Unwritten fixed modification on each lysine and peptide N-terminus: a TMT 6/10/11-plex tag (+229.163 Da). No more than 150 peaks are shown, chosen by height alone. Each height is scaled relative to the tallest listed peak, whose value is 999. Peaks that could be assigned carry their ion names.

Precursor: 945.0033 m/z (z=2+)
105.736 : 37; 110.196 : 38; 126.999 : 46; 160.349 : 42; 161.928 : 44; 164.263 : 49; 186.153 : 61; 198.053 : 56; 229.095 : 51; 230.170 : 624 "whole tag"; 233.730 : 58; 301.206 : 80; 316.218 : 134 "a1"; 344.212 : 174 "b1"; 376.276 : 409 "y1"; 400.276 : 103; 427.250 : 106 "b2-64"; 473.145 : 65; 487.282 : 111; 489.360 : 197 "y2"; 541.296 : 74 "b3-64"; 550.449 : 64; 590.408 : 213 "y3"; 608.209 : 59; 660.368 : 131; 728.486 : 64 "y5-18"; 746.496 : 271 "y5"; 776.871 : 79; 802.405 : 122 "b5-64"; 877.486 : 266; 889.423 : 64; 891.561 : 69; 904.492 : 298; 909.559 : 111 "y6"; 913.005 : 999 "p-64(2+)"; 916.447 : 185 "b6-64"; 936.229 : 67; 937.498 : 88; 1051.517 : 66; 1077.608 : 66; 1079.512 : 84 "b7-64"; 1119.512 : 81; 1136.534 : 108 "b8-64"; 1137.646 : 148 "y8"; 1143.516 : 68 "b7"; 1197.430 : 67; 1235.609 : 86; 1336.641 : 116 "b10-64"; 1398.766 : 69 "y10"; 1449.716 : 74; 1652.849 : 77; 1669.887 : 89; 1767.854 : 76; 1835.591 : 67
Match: NM[Oxidation]NFNNYGVTLK (prob. 99%)
Calculated mass: 1887.9919 Da; Precursor error: +0.1 ppm; Share of listed intensity explained: 61%; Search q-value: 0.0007; Neutral mass: 1887.992 Da

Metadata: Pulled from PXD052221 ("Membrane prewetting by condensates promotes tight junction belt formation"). Organism(s): Canis lupus familiaris. Sample details: strain: MDCK-II. Cleaved with trypsin. Acquired on Orbitrap Fusion Lumos.